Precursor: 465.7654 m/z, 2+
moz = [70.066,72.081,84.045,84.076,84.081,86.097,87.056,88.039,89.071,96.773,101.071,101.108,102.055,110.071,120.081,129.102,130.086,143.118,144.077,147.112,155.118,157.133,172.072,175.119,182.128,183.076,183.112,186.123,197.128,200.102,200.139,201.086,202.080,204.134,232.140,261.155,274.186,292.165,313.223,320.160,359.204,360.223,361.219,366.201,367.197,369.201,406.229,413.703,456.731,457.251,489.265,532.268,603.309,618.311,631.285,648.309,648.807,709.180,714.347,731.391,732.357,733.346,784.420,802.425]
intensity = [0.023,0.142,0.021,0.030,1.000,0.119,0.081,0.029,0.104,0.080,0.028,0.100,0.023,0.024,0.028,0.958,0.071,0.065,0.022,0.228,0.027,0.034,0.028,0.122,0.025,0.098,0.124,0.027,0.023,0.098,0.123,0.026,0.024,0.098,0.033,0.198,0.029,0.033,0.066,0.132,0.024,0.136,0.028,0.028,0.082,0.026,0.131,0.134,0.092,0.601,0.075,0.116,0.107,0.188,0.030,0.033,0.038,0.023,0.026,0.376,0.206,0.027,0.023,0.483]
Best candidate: KAIEEVGGK (high, 99%)
Formula: C40H71N11O14 | Monoisotopic mass: 929.5182 Da | Cleavages seen: 8 of 8 | Precursor neutral mass: 929.516 Da | Order taken from the database: none
Ion assignments: 72.081 V immonium; 84.045 E-18 immonium; 84.081 K-17 immonium; 86.097 L/I immonium; 101.108 a1; 102.055 E immonium; 129.102 y1-18; 130.086 y1-17; 147.112 y1; 182.128 b2-18; 183.112 b2-17; 186.123 y2-18; 200.139 b2; 204.134 y2; 261.155 y3; 313.223 b3; 360.223 y4; 366.201 y7(2+); 457.251 precursor-17(2+); 489.265 y5; 618.311 y6; 731.391 y7; 784.420 b8; 802.425 y8

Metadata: Sample details: organism: Synechococcus; treatment: cyanophage infection. The proteins were cleaved with trypsin. The measurements used Q Exactive as the mass spectrometer and HCD for fragmentation.